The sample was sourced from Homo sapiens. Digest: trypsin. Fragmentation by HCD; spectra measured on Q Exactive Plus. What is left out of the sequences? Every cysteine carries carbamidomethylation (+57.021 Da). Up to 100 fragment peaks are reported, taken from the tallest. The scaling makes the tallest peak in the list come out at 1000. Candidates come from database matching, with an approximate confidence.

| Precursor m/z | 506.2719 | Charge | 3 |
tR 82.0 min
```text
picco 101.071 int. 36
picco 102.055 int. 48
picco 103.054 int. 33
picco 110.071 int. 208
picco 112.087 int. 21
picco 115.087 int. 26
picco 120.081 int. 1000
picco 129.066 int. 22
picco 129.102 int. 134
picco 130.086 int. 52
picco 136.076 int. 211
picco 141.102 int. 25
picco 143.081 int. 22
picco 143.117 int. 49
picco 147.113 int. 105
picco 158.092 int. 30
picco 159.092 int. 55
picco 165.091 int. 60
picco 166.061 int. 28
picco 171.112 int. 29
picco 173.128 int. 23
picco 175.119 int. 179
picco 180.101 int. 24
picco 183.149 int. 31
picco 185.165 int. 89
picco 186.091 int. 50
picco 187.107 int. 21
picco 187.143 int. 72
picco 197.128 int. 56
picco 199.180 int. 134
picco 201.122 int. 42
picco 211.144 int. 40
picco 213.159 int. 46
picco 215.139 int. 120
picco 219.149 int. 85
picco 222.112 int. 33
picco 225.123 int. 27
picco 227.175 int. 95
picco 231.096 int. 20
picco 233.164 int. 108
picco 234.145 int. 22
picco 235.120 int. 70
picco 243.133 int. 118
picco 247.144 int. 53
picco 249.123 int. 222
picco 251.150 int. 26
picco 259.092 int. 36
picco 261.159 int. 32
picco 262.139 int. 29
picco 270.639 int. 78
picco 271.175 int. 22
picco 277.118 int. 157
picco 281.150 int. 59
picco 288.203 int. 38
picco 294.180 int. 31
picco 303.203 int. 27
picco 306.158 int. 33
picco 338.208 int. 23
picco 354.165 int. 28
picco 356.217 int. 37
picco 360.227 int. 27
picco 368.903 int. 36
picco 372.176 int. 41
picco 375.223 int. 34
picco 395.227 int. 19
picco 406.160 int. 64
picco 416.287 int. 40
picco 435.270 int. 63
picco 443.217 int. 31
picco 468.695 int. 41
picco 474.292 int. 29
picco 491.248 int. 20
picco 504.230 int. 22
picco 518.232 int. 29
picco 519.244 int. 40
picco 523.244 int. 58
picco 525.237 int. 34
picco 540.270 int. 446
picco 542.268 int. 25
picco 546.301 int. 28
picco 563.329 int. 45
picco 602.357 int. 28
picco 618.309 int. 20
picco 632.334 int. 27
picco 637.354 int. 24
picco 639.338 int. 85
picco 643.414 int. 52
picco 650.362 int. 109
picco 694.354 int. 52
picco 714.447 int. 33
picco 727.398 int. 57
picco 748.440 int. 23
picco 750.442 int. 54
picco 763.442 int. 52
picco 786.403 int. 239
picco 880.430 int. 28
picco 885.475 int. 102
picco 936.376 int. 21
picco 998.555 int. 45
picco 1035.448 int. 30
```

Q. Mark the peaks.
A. 175.119 y1 +R | 306.158 y2 +M | 443.217 y3 +H | 222.112 y3 2+ | 540.270 y4 +P | 270.639 y4 2+ | 639.338 y5 +V | 786.403 y6 +F | 885.475 y7 +V | 998.555 y8 +L | 277.118 b2 +FE | 406.160 b3 +E | 519.244 b4 +L | 158.092 y1-NH3 | 523.244 y4-NH3 | 249.123 a2 | 491.248 a4 | 185.165 LV-CO internal | 197.128 VP internal | 199.180 LL-CO internal | 213.159 LV internal | 215.139 EL-CO internal | 219.149 VF-CO internal | 225.123 EL-H2O internal | 227.175 LL internal | 231.096 EE-CO internal | 235.120 PH internal | 243.133 EL internal | 247.144 VF internal | 259.092 EE internal | 338.208 ELL-H2O internal | 354.165 EEL-H2O internal | 356.217 ELL internal | 360.227 LVF internal | 372.176 EEL internal | 102.055 imm(E) | 110.071 imm(H) | 112.087 imm(R-NH3) | 120.081 imm(F)

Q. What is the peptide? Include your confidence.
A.
* FEELLVFVPHMR - secure, 99%

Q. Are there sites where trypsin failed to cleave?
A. No missed sites.

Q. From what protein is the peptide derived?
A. Beta-1,4-galactosyltransferase 7 (B4GALT7, Q9UBV7), residues 105 to 116.